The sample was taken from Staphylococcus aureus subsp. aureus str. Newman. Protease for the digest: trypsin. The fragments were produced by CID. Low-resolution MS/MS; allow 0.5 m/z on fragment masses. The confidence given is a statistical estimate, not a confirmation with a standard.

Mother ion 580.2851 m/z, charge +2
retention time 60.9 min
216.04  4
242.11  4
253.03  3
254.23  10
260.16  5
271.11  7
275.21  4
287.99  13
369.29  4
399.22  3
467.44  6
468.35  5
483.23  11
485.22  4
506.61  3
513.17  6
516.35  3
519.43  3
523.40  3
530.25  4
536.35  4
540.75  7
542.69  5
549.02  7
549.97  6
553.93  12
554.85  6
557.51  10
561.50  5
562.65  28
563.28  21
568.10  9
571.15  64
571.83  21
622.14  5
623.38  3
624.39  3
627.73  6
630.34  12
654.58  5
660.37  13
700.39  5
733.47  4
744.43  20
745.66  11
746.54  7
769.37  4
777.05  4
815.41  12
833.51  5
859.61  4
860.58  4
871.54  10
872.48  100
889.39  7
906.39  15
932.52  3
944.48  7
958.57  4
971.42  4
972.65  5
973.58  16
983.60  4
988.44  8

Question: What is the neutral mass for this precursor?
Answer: Using (m/z − 1.00728) × 2, the mass is 1158.556 Da.

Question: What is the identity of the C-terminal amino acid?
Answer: K (lysine).

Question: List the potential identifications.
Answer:
1. WTGANFNDVK(+8.01): 99%

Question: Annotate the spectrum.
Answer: {"872.48": "y8", "571.15": "parent-H2O^2+", "744.43": "y6", "973.58": "y9", "906.39": "b8", "660.37": "b6-NH3", "630.34": "y5", "815.41": "y7", "483.23": "y4", "254.23": "y2", "988.44": "b9-NH3", "889.39": "b8-NH3", "513.17": "b5-NH3", "260.16": "a2", "530.25": "b5", "369.29": "y3"}